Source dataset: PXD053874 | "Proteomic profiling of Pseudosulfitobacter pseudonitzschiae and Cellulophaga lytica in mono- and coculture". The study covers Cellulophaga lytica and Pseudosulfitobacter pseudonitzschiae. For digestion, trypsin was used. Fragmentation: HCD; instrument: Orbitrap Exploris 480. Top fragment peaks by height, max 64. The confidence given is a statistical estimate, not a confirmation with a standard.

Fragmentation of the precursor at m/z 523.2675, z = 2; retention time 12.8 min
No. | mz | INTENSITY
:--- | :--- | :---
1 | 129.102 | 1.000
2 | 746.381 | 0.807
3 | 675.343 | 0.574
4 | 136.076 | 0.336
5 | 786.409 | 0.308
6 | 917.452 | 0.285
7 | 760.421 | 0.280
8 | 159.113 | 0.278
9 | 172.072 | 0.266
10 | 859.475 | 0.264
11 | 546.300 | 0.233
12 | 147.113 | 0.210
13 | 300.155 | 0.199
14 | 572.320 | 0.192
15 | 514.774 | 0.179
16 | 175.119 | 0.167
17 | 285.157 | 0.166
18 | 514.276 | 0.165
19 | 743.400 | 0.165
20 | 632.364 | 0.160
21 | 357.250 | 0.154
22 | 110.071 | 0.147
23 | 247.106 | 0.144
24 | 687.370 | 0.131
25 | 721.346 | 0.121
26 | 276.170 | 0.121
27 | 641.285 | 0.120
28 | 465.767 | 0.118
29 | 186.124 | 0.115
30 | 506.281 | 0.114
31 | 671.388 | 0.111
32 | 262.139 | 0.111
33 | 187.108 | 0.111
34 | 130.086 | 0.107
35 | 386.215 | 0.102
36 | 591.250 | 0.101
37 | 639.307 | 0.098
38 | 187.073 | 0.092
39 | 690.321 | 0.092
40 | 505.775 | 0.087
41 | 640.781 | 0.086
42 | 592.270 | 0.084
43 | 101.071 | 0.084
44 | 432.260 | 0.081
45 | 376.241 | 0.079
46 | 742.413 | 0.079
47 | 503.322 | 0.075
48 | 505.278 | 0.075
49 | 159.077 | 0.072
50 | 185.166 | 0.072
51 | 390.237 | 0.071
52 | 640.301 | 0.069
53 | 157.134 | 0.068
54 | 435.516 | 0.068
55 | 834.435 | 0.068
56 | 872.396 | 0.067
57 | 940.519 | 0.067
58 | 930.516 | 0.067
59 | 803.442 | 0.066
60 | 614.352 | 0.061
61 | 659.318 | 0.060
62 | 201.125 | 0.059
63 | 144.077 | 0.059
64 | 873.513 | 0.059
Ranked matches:
- ADLAENSAVR | very strong, 99%
Formula: C42H72N14O17
Monoisotopic mass: 1044.5200 Da
Precursor mass error: +0.4 ppm
Share of listed intensity explained: 22%
Taxon: Cellulophaga lytica
Precursor neutral mass: 1044.520 Da
Order not fixed by the main ion series: A1-D2, S7-V9
Peak identities: a2 at 159.077; y1 at 175.119; b2 at 187.073; b3 at 300.155; y4 at 432.260; y5 at 546.300; y6 at 675.343; y7 at 746.381
Likely co-fragmented peptide: KMDVSVGPGR [z=2] - y4 at 386.215; y6 at 572.320; y7 at 671.388; y8 at 786.409; y9 at 917.452